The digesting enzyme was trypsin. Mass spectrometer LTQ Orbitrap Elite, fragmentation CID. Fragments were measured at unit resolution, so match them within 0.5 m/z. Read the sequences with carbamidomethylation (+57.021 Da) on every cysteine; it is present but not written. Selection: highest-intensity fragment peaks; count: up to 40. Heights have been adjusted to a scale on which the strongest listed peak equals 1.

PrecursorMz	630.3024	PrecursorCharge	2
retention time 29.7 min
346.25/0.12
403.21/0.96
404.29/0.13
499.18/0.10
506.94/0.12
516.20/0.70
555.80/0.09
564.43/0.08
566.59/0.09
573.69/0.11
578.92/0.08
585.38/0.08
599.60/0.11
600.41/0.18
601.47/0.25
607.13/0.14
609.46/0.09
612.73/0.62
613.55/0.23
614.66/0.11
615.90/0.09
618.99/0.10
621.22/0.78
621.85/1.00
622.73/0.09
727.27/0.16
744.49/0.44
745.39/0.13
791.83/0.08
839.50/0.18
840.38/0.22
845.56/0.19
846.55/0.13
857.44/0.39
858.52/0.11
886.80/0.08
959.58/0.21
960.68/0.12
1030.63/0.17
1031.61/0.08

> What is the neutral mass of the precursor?
In daltons, 1258.590, from (m/z − 1.00728) × 2.

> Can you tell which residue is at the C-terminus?
Arginine (R)

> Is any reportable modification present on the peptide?
None.

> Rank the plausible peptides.
GGDANTDLIGGNR
Reliability: firm
Alternatives: none found

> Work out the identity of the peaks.
346.25 = y3, 403.21 = y4, 744.49 = y7, 845.56 = y8, 959.58 = y9, 1030.63 = y10, 857.44 = b9, 564.43 = y11-H2O²⁺, 499.18 = b6-NH3, 727.27 = b8-NH3, 839.50 = b9-H2O, 840.38 = b9-NH3, 621.22 = p-H2O²⁺, 404.29 = y4+i, 745.39 = y7+i, 846.55 = y8+i, 858.52 = b9+i, 960.68 = y9+i, 1031.61 = y10+i

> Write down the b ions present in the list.
b9.

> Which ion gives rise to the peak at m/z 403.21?
m/z 403.21, ion y4, the last 4 residues (GGNR), charge 1+.